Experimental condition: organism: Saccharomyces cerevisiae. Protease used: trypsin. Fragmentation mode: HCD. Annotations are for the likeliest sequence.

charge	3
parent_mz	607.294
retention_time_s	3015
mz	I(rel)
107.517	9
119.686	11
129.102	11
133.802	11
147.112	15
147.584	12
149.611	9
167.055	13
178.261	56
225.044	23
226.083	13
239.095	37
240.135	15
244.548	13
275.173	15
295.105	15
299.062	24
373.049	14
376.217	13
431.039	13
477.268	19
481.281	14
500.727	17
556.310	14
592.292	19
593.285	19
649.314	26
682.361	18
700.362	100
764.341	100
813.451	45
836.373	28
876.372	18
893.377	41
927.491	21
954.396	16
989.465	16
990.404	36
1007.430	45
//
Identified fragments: y1-H2O (129.102) | y1 (147.112) | b2-NH3 (240.135) | y2 (275.173) | y3 (376.217) | y4 (477.268) | b4-H2O (481.281) | b5 (556.310) | y5 (592.292) | y6 (649.314) | b7-H2O (682.361) | b7 (700.362) | y7 (764.341) | b8 (813.451) | y8-NH3 (876.372) | y8 (893.377) | b9 (927.491) | y9-NH3 (990.404) | y9 (1007.430)
Hits:
1. KQEIGSGINEN[Deamidated]GDTTQK, probability 0.99
Bond coverage: 11 of 16
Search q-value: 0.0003
Neutral mass: 1818.860 Da
Order not shown by the fragments: K1-G5, S6-G7